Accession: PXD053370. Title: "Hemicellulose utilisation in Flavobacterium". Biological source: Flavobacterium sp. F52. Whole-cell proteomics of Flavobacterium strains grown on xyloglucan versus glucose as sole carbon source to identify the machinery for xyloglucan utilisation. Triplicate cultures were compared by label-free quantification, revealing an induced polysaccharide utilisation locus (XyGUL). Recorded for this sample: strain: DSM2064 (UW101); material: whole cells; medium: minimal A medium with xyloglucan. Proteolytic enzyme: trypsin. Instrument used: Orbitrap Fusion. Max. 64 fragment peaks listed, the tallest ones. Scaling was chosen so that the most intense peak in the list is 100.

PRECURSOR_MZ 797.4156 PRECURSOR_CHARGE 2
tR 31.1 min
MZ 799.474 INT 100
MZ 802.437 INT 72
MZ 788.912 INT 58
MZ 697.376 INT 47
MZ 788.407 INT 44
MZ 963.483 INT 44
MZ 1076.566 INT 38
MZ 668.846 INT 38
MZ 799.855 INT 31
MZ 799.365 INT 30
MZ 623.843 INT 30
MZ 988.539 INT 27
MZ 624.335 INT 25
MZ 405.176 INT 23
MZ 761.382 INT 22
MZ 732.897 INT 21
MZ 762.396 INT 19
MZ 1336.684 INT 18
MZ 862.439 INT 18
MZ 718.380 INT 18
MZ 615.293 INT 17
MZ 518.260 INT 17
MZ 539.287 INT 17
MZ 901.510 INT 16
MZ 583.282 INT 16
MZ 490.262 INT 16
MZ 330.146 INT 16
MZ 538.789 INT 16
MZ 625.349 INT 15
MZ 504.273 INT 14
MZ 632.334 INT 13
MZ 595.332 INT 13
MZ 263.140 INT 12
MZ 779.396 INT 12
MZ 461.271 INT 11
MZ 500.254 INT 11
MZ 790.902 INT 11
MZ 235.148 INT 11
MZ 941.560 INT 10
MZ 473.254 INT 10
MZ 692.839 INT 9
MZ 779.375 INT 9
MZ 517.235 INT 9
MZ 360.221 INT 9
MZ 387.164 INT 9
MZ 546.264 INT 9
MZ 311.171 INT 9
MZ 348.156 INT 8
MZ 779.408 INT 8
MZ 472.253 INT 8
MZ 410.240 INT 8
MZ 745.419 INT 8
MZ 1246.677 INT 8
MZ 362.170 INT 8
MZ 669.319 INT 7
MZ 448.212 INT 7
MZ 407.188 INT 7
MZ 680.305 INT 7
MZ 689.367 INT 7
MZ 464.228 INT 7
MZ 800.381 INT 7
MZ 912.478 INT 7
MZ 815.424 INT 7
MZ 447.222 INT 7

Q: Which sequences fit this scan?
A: EAFGIITTHYSNLK
Conf.: 0.99

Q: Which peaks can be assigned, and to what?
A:
461.271: y4
624.335: y5
862.439: y7
963.483: y8
1076.566: y9
538.789: y9^2+
595.332: y10^2+
1246.677: y11
623.843: y11^2+
697.376: y12^2+
732.897: y13^2+
348.156: b3
405.176: b4
518.260: b5
330.146: b3-H2O
387.164: b4-H2O
500.254: b5-H2O
815.424: b8-H2O
490.262: a5
788.407: precursor-H2O^2+
539.287: y9^2+ 13C
788.912: precursor-H2O^2+ 13C